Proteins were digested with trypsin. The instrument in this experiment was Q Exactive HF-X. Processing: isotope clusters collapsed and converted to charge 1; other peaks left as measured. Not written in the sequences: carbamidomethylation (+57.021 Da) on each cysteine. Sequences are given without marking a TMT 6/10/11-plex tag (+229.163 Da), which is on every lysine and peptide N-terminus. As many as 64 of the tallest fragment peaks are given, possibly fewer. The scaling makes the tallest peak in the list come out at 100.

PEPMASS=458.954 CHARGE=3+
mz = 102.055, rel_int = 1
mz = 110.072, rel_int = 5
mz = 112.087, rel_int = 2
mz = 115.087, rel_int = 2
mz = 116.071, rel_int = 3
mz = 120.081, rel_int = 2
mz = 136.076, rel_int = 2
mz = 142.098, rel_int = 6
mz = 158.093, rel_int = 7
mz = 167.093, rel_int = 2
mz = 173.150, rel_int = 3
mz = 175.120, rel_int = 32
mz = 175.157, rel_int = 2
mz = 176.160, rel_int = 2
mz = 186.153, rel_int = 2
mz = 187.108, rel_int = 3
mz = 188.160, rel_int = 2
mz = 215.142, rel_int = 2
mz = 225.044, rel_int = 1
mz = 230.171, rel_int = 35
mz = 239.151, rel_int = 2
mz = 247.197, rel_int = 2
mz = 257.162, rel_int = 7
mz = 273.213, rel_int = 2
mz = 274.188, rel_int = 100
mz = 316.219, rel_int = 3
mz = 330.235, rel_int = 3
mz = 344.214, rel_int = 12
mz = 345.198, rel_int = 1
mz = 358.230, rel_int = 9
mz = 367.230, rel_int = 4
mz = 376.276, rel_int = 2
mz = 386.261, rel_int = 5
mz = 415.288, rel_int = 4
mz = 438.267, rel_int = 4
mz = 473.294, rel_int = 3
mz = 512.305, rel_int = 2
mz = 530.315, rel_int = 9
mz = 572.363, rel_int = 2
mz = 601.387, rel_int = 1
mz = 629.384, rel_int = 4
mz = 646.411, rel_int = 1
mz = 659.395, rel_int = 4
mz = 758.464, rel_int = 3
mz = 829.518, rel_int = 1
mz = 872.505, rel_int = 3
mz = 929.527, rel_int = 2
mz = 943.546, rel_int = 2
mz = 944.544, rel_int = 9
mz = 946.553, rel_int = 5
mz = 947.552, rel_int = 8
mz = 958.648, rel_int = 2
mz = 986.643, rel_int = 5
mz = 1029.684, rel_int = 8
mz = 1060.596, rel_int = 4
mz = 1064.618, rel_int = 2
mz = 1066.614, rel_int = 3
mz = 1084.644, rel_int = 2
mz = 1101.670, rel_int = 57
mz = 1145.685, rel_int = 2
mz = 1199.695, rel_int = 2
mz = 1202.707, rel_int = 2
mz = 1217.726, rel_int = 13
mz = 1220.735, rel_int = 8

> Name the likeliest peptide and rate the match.
NVSVKDVR - 0.99

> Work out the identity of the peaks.
y1 175.120
y2 274.188
b1 344.214
b3 530.315
b4 629.384
b5 986.643
b6 1101.670
y1-NH3 158.093
y2-NH3 257.162
b3-H2O 512.305
b6-NH3 1084.644
a1 316.219
a2 415.288
a4 601.387
a5 958.648
VS internal 187.108
KD internal 473.294
VKD internal 572.363
SVKD internal 659.395
immonium R-NH3 112.087
whole tag 230.171

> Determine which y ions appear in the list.
y1 and y2.

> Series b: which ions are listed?
b1, b3, b4, b5 and b6.

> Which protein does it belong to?
Elongation factor 1-alpha 1 (EEF1A1, P68104), residues 314 to 321; number of other genes with the same peptide: 1.